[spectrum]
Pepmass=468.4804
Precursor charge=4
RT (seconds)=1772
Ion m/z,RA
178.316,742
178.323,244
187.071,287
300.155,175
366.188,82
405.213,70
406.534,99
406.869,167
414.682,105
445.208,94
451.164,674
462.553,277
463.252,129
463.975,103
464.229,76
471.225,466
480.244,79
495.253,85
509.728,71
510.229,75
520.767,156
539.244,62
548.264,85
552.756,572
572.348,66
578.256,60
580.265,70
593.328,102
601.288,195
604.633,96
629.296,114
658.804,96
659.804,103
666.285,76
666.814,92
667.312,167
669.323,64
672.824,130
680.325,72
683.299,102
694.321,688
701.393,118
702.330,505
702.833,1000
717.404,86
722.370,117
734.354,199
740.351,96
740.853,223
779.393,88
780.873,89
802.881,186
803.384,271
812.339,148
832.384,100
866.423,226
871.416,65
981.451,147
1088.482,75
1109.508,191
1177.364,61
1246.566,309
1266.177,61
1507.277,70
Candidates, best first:
#1 DLFRPAHADYTYHHK, highly likely
Modified residues: none
Molecular formula: C86H119N25O23
Backbone bonds with an ion: 10 of 14
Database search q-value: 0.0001
Observed mass: 1869.892 Da
Order taken from the database: D1-L2, R4-A6, T11-Y12
Peak identities: {"c13^2 iso1": 803.38, "c12^2": 734.35, "c13^2": 802.88, "c9^2": 520.77, "c8^2": 463.25, "p-H2O^4": 463.98, "z6": 832.38, "z12^2": 740.35, "c6": 717.40, "y13^3": 548.26, "p-NH3^4": 464.23, "z8^2 iso1": 510.23, "z8^2": 509.73, "z3": 405.21, "c14^2": 871.42, "z5": 669.32, "z9^2": 578.26}

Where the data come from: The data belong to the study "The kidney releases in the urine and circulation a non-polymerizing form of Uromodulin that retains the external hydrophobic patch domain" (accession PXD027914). Sample details: organism: Homo sapiens; method: Orbitrap Fusion Lumos, trypsin digest, EThcD. Cleavage enzyme: trypsin. Note that fragmentation was by EThcD.